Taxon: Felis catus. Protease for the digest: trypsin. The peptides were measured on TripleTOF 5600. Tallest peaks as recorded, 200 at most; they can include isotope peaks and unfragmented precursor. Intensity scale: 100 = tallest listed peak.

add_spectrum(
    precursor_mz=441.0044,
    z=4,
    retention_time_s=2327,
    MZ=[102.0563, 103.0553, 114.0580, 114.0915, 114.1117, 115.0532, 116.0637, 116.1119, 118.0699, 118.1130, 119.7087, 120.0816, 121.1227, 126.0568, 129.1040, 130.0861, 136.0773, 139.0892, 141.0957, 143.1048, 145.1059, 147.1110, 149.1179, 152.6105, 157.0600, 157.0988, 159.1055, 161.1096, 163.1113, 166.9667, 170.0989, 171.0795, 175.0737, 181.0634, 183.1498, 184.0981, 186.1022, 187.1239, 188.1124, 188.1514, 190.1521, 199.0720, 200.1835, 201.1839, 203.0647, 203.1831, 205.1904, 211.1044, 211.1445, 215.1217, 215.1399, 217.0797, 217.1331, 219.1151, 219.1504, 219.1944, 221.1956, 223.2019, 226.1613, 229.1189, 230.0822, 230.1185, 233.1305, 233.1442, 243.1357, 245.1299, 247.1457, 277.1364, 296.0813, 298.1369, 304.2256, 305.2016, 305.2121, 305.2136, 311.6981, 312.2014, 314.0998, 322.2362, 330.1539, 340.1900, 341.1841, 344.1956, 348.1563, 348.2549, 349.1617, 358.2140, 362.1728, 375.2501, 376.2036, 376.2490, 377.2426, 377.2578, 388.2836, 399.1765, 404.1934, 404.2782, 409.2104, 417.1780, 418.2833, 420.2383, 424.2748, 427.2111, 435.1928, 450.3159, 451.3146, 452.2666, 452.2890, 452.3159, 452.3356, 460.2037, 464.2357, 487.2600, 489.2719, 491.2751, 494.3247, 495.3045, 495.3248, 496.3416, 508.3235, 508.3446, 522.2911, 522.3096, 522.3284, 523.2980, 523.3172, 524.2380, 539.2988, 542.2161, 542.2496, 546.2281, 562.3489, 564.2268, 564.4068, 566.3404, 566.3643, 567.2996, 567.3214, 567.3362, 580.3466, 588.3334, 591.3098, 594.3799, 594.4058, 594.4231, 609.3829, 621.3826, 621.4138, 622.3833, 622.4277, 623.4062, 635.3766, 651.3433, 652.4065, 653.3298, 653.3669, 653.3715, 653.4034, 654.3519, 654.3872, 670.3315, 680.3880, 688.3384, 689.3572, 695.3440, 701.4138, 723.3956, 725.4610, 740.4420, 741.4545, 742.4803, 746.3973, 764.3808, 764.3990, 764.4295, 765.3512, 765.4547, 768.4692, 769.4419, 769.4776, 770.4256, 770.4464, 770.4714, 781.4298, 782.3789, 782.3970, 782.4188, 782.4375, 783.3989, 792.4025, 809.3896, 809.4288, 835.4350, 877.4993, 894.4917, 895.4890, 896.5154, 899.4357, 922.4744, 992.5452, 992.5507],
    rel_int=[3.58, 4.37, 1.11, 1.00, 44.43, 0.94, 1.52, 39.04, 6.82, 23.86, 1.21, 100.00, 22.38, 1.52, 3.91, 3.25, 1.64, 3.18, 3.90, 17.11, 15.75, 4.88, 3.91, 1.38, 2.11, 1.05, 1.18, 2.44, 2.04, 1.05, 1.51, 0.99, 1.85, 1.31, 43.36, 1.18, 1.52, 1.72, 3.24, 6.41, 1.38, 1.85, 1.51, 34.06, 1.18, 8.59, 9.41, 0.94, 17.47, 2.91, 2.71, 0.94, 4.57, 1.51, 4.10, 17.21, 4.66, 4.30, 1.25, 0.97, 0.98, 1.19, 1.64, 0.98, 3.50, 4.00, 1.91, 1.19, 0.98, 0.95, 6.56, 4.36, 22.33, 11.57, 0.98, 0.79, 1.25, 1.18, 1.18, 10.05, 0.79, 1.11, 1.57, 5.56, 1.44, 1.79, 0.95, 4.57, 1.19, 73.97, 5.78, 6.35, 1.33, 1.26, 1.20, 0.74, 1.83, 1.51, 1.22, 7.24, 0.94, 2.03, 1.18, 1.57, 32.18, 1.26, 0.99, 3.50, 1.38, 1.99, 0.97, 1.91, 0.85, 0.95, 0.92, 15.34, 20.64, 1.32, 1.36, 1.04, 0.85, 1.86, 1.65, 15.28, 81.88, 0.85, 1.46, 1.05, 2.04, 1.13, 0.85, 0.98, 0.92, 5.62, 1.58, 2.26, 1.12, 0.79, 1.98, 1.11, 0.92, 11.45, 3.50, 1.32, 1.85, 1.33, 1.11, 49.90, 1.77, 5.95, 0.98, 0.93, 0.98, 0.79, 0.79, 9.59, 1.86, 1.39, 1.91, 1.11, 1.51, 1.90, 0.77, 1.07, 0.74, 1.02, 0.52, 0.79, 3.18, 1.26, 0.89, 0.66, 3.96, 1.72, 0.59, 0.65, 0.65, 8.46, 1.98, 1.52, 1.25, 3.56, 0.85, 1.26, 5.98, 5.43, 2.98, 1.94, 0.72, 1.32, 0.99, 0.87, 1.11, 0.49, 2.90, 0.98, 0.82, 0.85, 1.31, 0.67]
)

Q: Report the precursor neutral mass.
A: The expression (m/z − 1.00728) × 4 evaluates to 1759.988 Da.

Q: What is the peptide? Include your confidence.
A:
* (itraq8)-AFVFPIESDK(itraq8), confident, 99%

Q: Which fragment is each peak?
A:
451.3146 → y1
226.1613 → y1++
566.3404 → y2
653.3715 → y3
782.4188 → y4
895.4890 → y5
992.5507 → y6
376.2490 → b1
523.3172 → b2
622.3833 → b3
769.4419 → b4
764.3990 → y4-H2O
877.4993 → y5-H2O
348.2549 → a1
495.3248 → a2
594.3799 → a3
741.4545 → a4
183.1498 → int PI-CO
203.0647 → int SD
211.1445 → int PI
217.0797 → int ES
344.1956 → int VFP
305.2121 → cleaved tag
114.1117 → reporter ion
116.1119 → reporter ion
118.1130 → reporter ion
121.1227 → reporter ion
452.3159 → y1 13C
770.4464 → b4 13C

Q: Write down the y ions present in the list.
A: y1, y2, y3, y4, y5 and y6.

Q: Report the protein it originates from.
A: Pentraxin family member (CRP, A0ABI7XJI2), residues 27 to 36.